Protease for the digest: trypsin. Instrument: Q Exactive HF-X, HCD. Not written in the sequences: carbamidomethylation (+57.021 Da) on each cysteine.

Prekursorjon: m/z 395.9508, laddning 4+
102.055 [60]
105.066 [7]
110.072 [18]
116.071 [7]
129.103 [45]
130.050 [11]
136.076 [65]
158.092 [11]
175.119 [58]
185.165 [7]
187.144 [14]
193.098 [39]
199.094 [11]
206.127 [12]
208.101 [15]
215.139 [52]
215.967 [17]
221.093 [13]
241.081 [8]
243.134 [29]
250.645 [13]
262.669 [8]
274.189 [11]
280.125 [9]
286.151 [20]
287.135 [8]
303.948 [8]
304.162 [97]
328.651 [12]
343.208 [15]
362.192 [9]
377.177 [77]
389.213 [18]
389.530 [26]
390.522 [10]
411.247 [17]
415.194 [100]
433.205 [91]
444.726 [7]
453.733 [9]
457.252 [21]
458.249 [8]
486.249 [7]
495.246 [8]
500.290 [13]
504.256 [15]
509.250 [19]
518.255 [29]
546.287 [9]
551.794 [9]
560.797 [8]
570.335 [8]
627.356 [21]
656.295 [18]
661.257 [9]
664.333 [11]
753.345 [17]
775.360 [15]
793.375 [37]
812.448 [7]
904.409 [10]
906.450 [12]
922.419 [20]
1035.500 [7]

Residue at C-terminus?
R (arginine).

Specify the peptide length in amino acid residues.
Length: 12 residues.

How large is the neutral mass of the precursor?
First m/z − 1.00728, then × 4: 1579.774 Da.

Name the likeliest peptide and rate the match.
{"IEKKYDEELEER": 0.99}

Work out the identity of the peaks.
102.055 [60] [imm(E)]
105.066 [7] [?]
110.072 [18] [?]
116.071 [7] [?]
129.103 [45] [?]
130.050 [11] [?]
136.076 [65] [imm(Y)]
158.092 [11] [y1-NH3]
175.119 [58] [y1]
185.165 [7] [?]
187.144 [14] [?]
193.098 [39] [?]
199.094 [11] [?]
206.127 [12] [?]
208.101 [15] [y3-H2O²⁺]
215.139 [52] [a2]
215.967 [17] [?]
221.093 [13] [?]
241.081 [8] [?]
243.134 [29] [b2]
250.645 [13] [?]
262.669 [8] [?]
274.189 [11] [?]
280.125 [9] [?]
286.151 [20] [y2-H2O]
287.135 [8] [y2-NH3]
303.948 [8] [?]
304.162 [97] [y2]
328.651 [12] [?]
343.208 [15] [?]
362.192 [9] [?]
377.177 [77] [?]
389.213 [18] [b6²⁺]
389.530 [26] [?]
390.522 [10] [?]
411.247 [17] [?]
415.194 [100] [y3-H2O]
433.205 [91] [y3]
444.726 [7] [b7-H2O²⁺]
453.733 [9] [b7²⁺]
457.252 [21] [?]
458.249 [8] [?]
486.249 [7] [?]
495.246 [8] [?]
500.290 [13] [?]
504.256 [15] [?]
509.250 [19] [b8-H2O²⁺]
518.255 [29] [b8²⁺]
546.287 [9] [y4]
551.794 [9] [?]
560.797 [8] [?]
570.335 [8] [?]
627.356 [21] [?]
656.295 [18] [?]
661.257 [9] [?]
664.333 [11] [?]
753.345 [17] [?]
775.360 [15] [?]
793.375 [37] [?]
812.448 [7] [?]
904.409 [10] [?]
906.450 [12] [b7]
922.419 [20] [?]
1035.500 [7] [b8]

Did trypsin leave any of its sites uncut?
Count: 2. Location: after K3 and K4.

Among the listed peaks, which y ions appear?
y1, y2, y3 and y4.

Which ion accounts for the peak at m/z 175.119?
m/z 175.119 is assigned as y1, that is, the last residue (R), charge 1+.

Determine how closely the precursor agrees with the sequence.
That is an error of +0.7 ppm, since the calculated m/z is 395.9505.